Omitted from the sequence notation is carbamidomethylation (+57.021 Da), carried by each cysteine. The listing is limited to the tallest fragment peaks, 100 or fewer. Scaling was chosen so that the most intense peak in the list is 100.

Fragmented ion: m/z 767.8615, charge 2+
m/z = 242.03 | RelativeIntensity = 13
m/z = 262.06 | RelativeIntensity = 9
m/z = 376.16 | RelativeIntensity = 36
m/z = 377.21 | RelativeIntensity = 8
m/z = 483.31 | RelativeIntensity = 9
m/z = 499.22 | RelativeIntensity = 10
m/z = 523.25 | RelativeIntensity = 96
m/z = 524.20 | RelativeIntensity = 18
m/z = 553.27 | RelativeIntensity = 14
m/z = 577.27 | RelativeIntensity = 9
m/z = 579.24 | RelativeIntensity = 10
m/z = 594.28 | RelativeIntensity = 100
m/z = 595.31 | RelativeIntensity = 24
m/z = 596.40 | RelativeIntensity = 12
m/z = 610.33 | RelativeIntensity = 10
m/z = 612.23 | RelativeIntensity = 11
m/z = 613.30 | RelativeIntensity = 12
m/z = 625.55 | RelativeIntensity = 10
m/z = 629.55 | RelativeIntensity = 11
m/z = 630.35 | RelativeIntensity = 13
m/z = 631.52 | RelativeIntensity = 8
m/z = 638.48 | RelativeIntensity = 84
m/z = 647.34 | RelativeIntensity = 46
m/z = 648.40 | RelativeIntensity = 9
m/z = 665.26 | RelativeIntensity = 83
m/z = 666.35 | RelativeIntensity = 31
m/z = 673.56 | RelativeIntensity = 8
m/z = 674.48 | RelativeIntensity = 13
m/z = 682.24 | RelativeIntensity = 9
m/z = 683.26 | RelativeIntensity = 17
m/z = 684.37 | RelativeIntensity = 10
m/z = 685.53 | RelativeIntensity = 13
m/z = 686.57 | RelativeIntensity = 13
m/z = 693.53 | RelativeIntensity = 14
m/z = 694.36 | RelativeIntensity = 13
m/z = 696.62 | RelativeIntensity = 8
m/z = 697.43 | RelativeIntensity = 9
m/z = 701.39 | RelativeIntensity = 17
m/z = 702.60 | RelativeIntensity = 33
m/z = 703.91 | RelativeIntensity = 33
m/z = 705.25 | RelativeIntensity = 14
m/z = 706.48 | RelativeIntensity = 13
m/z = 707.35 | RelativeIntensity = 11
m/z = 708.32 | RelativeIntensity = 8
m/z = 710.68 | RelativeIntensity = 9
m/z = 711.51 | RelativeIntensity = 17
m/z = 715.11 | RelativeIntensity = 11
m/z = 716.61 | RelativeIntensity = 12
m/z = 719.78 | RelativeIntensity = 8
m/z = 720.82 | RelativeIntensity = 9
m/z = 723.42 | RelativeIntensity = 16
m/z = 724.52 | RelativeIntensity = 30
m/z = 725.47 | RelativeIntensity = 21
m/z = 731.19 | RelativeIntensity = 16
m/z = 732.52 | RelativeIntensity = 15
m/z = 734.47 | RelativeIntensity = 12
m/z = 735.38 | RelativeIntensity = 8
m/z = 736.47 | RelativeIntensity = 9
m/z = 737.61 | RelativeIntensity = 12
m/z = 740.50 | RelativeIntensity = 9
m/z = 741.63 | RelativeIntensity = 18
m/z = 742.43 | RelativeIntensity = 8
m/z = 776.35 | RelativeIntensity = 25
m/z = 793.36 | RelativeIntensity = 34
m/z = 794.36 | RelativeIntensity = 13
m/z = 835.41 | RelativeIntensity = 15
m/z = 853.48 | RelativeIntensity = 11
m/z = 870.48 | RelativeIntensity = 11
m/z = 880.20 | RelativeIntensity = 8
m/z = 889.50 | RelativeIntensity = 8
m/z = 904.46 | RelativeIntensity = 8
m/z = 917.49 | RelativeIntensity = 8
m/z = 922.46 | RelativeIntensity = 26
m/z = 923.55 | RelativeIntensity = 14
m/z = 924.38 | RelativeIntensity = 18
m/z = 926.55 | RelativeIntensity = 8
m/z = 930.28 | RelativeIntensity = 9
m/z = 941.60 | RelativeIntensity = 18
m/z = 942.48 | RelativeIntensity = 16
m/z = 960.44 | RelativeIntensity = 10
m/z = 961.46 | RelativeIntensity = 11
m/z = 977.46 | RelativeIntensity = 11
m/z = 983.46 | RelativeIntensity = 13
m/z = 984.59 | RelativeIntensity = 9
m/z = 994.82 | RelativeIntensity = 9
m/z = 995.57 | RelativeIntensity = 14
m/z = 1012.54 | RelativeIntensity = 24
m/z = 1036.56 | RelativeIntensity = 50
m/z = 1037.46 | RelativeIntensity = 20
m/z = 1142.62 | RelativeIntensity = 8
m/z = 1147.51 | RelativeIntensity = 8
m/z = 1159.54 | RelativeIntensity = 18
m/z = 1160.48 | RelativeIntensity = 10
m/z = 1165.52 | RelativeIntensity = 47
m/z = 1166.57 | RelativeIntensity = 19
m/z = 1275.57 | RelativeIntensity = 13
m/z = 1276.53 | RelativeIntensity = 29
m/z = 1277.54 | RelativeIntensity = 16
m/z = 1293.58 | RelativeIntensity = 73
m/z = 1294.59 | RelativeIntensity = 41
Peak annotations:
y5: 594.28
y4: 523.25
y11-H2O++: 638.48
y6: 665.26
y11: 1293.58
y9: 1036.56
y10: 1165.52
y11++: 647.34
y11 isotope: 1294.59
y3: 376.16
y7: 793.36
y6 isotope: 666.35
y11-NH3: 1276.53
y8: 922.46
y7-NH3: 776.35
b9: 1012.54
y9 isotope: 1037.46
y10 isotope: 1166.57
y4 isotope: 524.20
b10: 1159.54
b8-NH3: 924.38
y12++: 711.51
y11-NH3 isotope: 1277.54
y8 isotope: 923.55
b2: 242.03
y7 isotope: 794.36
y11-H2O: 1275.57
b5: 613.30
b7: 870.48
b10 isotope: 1160.48
b4: 499.22
y5-NH3: 577.27
y2: 262.06
y3 isotope: 377.21
y10-H2O: 1147.51
y8-H2O: 904.46
Ranking:
  LQQENEQAAFNDK (99%)
Matched intensity: 58%; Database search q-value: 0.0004; Source protein: P95 outer membrane protein (P95, Q601C2); Stretches of unproven order: D12-K13

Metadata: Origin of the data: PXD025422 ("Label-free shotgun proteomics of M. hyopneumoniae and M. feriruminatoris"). Species listed for the study: Mesomycoplasma hyopneumoniae 232 and Mycoplasma feriruminatoris. Experimental condition: strain: 232; material: cells; medium: Hayflick medium without glucose with 0.5% sodium pyruvate; time: 48 h growth. For digestion, trypsin was used. The spectra come from LTQ Orbitrap Velos, and fragmentation was by CID. Fragment m/z values are accurate only to about 0.5.